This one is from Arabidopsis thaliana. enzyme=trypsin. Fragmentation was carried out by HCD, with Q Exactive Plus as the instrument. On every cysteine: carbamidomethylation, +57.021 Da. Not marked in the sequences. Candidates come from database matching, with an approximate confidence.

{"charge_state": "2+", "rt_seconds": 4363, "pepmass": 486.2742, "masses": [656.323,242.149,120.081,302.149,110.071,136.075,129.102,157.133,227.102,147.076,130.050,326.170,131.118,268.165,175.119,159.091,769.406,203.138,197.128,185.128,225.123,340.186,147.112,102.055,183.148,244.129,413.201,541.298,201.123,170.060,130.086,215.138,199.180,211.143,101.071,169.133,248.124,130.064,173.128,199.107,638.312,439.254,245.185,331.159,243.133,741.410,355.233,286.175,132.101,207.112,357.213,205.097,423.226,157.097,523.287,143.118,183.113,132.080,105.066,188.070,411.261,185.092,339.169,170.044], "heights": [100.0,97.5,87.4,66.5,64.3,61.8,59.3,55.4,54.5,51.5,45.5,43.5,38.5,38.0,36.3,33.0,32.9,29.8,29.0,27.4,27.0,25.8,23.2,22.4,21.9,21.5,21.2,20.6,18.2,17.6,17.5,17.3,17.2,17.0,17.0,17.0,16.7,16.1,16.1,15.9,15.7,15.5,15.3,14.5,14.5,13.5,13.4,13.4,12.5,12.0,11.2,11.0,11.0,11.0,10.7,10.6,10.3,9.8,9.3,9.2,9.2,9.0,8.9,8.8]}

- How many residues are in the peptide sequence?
  Residues: 9.

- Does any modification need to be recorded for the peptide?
  No.

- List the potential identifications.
  1. KDSPLDIIA, probability 0.98

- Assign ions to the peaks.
  y2 = 203.138; b2 = 244.129; b3 = 331.159; b5 = 541.298; b6 = 656.323; b7 = 769.406; y2-H2O = 185.128; b2-NH3 = 227.102; b5-H2O = 523.287; b6-H2O = 638.312; a7 = 741.410

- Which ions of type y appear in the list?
  y2.

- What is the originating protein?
  Glyceraldehyde-3-phosphate dehydrogenase GAPA1, chloroplastic (GAPA1, P25856), residues 84 to 92; it is shared, with other genes numbering 1.

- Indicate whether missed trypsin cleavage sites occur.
  Missed cleavage count: 1; located after K1.